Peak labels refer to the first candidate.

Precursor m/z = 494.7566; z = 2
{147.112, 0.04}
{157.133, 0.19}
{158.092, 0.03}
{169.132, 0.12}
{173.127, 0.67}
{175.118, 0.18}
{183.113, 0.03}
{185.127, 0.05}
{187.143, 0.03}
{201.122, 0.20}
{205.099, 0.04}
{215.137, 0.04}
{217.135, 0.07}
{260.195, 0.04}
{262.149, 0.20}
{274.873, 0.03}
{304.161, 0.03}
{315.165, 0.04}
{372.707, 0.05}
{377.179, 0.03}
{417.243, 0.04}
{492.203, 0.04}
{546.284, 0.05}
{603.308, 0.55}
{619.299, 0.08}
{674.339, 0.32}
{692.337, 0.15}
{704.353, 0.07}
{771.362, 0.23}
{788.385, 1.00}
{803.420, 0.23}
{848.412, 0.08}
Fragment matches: 175.118 is y1 +R | 304.161 is y2 +E | 417.243 is y3 +L | 546.284 is y4 +E | 603.308 is y5 +G | 674.339 is y6 +A | 788.385 is y7 +N | 201.122 is b2 +SL | 315.165 is b3 +N | 158.092 is y1-17 | 771.362 is y7-17 | 183.113 is b2-18 | 173.127 is a2
Proposed sequence: SLNAGELER (prob. 99%)
PTMs: none; Monoisotopic mass: 987.4985 Da; Share of listed intensity explained: 68%; Cleavages seen: 7 of 8; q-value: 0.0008; Order not shown by the fragments: S1-L2

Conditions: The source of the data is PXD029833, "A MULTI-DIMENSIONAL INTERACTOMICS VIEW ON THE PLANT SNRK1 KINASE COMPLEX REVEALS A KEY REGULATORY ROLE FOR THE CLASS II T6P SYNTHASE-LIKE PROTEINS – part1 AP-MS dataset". The sample originates from Arabidopsis thaliana. Proteolysis was carried out with trypsin.